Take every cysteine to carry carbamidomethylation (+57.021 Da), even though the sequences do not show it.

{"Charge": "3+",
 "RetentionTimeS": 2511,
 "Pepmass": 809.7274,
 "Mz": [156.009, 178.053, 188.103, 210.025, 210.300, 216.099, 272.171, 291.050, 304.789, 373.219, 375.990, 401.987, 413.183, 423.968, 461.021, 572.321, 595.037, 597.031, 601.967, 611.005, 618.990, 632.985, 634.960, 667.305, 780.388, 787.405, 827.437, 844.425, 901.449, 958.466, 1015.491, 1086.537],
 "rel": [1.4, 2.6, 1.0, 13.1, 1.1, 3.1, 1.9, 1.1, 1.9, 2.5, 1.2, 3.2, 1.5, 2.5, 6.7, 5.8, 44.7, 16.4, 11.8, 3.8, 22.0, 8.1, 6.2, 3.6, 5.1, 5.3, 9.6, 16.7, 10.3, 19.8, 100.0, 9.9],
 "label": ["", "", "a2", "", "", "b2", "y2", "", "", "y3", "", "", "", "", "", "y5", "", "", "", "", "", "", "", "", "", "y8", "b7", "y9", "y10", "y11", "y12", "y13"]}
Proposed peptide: NTLNIRDPDGGTSAGGGGGGTAQTPR, probability 90%
Modified residues: none
Formula: C96H159N35O39
Monoisotopic mass: 2426.1534 Da
Intensity explained: 54%
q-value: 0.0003
Protein: VASt domain-containing protein (CHLRE_16g664050v5, A0A2K3CTR2)
Position in protein: 439-464
Organism: Chlamydomonas reinhardtii
Observed mass: 2426.160 Da
Residues whose order the peaks leave open: N1-T2, L3-D7, P8-S13, G19-T21, A22-Q23, P25-R26

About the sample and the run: The biological material was derived from Chlamydomonas reinhardtii. Lipid droplets were isolated from nitrogen-starved Chlamydomonas reinhardtii wild type and two abhd1 insertional knockout mutants. Label-free proteomics compares the LD protein composition between the mutants and wild type, with three replicates each. The sample: material: isolated lipid droplets; treatment: nitrogen starvation; genotype: abhd1-2 knockout. For digestion, trypsin was used. Which instrument? Q Exactive HF.